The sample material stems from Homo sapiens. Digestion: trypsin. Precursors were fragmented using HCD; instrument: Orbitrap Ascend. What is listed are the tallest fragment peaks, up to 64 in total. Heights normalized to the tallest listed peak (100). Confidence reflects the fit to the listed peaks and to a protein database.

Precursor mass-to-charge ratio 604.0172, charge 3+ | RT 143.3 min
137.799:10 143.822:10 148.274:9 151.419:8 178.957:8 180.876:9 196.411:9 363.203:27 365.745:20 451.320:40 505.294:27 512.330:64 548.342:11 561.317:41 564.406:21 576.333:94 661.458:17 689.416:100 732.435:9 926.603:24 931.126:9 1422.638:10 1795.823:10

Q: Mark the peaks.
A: 451.320 [y1] | 564.406 [y2] | 661.458 [y3] | 561.317 [y7^2+] | 505.294 [b2] | 576.333 [b3] | 689.416 [b4] | 365.745 [y4-H3PO4^2+] | 926.603 [y6-H3PO4] | 512.330 [y7-H3PO4^2+] | 548.342 [a3]

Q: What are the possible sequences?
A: (+304.21)-EAALPPVS(+79.97)PLK(+304.21) (confidence 0.99)

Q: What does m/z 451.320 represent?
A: For m/z 451.320, the assignment is y1: the last residue (K), charge 1+.

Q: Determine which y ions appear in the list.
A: y1, y2, y3 and y7.